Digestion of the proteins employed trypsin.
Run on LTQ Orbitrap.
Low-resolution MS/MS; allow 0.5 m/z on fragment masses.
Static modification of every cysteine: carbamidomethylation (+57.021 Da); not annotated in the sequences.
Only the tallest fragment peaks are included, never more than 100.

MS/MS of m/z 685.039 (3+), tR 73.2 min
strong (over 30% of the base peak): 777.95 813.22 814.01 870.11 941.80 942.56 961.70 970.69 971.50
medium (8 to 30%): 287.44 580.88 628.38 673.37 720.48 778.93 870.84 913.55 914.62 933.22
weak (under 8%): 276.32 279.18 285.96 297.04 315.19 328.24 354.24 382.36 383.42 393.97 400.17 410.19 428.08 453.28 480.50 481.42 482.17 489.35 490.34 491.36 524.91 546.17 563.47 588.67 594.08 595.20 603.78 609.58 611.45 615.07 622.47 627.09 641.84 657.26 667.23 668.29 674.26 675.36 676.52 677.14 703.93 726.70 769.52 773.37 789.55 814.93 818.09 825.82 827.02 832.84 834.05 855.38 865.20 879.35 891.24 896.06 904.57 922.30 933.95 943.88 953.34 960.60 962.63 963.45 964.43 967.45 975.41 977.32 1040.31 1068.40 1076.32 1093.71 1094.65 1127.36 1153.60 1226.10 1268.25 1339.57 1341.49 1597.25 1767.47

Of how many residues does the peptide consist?
Peptide length = 19 residues.

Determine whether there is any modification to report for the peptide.
Yes, specifically a heavy SILAC label on K18 and a heavy SILAC label on K19.

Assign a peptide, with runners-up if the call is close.
LGGSLADSYLDEGFLLDK(+6.02)K(+6.02) - 99%

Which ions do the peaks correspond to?
y(2) (287.44); b(4) (315.19); b(10)^2 (489.35); y(5) (628.38); a(8) (673.37); y(11)^2 (677.14); y(12)^2 (720.48); y(13)^2 (777.95); y(14)^2 (813.22); y(15)^2 (870.11); y(16)^2 (913.55); y(17)-H2O^2 (933.22); y(17)^2 (941.80); y(8) (961.70); y(8) isotope (962.63); y(18)^2 (970.69)

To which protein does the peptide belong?
T-complex protein 1 subunit beta (Cct2, P80314), residues 205 to 223.

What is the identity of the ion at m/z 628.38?
Ion: y(5). m/z: 628.38. Corresponds to the last 5 residues (LLDKK), charge 1+.

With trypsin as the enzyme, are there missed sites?
Zero missed sites.